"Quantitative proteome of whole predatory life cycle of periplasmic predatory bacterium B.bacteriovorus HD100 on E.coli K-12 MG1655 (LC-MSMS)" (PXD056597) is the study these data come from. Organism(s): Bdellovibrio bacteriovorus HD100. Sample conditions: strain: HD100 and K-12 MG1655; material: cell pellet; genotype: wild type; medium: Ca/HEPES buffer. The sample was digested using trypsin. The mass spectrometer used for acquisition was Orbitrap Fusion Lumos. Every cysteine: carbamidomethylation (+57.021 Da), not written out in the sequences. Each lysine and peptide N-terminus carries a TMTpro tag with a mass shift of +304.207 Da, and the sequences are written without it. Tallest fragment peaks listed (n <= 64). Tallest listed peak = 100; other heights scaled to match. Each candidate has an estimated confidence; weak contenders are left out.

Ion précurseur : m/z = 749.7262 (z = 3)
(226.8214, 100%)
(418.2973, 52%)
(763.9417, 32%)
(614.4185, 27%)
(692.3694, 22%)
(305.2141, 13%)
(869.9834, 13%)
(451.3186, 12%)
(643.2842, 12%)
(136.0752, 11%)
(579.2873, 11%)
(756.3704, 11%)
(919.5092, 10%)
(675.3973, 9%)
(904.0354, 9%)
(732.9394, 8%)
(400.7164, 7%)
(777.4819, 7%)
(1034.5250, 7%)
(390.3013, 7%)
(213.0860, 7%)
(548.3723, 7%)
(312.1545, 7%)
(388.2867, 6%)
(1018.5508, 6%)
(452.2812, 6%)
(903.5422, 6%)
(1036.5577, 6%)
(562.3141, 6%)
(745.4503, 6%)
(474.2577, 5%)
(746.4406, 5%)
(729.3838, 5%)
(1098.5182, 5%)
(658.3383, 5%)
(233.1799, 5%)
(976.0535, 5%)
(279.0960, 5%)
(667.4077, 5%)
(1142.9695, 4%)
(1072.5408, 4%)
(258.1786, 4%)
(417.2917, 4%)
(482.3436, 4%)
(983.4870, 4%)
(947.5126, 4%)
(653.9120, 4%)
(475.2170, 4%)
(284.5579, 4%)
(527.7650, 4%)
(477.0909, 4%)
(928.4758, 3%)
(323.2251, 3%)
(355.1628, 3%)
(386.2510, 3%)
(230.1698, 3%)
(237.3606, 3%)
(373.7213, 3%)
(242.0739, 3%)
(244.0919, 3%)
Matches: {"IPVYDGSLDNIIGM(+15.99)TYR": "99%"}
Modifications: oxidation on M14; Elemental formula: C94[13C]7H160N22[15N]2O31S; Calculated mass: 2246.1578 Da; Precursor mass error: -0.4 ppm; Matched intensity: 36%; Protein: Mg2+ and Co2+ transporter (corB, Q6MP82); Protein positions: 228-244; Precursor neutral mass: 2246.157 Da
Explained peaks:
imm(Y): 136.0752
intact tag: 305.2141
a1+: 390.3013
b1+: 418.2973
internal-PVYD: 475.2170
y5-CH4SO+: 579.2873
b3+: 614.4185
y5+: 643.2842
y6-CH4SO+: 692.3694
y6+: 756.3704
b4+: 777.4819
y8+: 983.4870
b7-H2O+: 1018.5508
y9-CH4SO+: 1034.5250
b7+: 1036.5577
y9+: 1098.5182